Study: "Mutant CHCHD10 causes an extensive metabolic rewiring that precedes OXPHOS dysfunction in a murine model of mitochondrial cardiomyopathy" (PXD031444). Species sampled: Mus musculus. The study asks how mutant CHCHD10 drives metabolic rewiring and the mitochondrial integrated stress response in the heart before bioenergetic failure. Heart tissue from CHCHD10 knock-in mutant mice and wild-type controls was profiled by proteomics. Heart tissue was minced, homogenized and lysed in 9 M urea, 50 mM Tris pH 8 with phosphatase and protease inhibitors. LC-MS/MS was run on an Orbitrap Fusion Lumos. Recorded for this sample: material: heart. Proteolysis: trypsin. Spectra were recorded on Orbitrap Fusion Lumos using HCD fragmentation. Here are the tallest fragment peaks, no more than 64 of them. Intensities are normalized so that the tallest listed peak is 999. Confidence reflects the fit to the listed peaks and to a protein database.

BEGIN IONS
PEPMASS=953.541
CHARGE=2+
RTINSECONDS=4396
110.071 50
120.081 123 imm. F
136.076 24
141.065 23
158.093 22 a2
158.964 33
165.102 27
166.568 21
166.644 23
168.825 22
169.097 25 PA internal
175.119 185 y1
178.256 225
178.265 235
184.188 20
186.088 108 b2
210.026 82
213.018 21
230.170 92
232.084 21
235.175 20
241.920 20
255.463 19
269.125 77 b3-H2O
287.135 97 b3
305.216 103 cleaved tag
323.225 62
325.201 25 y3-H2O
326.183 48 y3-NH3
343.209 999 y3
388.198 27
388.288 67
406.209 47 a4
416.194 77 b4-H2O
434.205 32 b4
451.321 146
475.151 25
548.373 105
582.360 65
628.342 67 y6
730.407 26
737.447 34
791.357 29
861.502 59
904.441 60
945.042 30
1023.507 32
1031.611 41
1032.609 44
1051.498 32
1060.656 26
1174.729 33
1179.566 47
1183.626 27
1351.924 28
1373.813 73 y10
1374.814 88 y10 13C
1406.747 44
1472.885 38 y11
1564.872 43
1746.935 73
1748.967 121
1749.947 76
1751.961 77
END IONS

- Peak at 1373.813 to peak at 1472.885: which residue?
  The difference is 99.072, which corresponds to valine (V), residue mass 99.068.

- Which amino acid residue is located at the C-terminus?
  R (arginine).

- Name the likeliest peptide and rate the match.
  ANTFVAELK[+304.2071]GLDPAR
Confidence in the match: firm, 99%